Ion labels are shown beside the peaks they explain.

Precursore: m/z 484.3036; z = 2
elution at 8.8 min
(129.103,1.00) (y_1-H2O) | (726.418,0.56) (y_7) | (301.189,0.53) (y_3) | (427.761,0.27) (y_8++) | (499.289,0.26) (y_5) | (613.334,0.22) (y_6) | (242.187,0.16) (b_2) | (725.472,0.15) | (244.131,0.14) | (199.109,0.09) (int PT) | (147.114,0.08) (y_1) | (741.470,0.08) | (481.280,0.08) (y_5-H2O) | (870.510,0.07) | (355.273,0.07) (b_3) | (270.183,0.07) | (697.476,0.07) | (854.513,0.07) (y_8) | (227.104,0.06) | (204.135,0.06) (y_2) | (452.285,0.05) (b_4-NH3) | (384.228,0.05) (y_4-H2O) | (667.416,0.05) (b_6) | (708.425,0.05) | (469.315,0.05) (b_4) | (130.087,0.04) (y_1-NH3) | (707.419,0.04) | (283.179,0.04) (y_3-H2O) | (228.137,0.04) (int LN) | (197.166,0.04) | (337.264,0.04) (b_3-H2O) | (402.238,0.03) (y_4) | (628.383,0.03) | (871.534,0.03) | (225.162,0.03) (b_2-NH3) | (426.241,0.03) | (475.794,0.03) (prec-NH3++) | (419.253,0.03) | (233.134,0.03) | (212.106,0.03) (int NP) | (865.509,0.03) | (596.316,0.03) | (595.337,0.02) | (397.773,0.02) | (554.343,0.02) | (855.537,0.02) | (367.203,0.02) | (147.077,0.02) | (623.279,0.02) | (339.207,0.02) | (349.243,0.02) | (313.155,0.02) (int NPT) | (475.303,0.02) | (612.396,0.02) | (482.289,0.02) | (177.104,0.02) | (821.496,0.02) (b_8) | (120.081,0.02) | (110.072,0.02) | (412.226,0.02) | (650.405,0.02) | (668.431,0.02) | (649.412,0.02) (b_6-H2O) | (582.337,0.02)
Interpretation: LKLNPTPGK
Conf.: 99%
Mods: none
Calculated monoisotopic mass: 966.5862 Da
Intensity explained: 74%
Measured neutral mass: 966.593 Da
Order not shown by the fragments: none

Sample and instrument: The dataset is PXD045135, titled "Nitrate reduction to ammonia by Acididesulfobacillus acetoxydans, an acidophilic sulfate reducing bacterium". The sample derives from Acididesulfobacillus acetoxydans. The sample: strain: DSM 29876; material: cells; medium: anoxic basal medium with glycerol and yeast extract; time: mid-exponential phase; treatment: sulfate as electron acceptor (20 mM sulfate). Digested with trypsin. Fragment spectra were generated by HCD and measured on Orbitrap Exploris 480.